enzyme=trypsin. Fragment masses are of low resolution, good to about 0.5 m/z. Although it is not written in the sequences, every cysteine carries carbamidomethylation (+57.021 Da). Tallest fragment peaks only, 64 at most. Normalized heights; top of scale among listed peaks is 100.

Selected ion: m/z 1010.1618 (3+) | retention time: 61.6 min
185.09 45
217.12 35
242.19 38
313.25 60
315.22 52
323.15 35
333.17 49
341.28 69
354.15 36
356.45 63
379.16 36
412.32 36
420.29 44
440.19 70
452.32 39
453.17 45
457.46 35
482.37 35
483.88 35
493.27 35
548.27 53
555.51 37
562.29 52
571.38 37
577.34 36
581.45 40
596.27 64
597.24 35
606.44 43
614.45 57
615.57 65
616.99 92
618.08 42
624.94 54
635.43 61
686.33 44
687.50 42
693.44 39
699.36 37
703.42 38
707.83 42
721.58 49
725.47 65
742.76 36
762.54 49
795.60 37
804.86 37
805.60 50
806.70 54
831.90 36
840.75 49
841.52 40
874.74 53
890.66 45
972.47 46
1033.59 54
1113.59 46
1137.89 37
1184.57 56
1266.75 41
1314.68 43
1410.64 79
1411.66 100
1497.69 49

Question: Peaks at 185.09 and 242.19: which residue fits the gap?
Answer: The peaks are 57.10 apart, matching glycine (G) with residue mass 57.02.

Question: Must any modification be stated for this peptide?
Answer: No modification to report.

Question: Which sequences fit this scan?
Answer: SPGVVSSPPPQQSLGLSPEASWDYTQWK 0.99

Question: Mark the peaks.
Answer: 185.09 [b2] | 242.19 [b3] | 315.22 [y2-H2O] | 333.17 [y2] | 341.28 [b4] | 440.19 [b5] | 562.29 [y4] | 614.45 [b7] | 725.47 [y5] | 1033.59 [b11] | 1113.59 [y8] | 1184.57 [y9] | 1410.64 [y11] | 1497.69 [y12]

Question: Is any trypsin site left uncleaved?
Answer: Missed cleavages: none.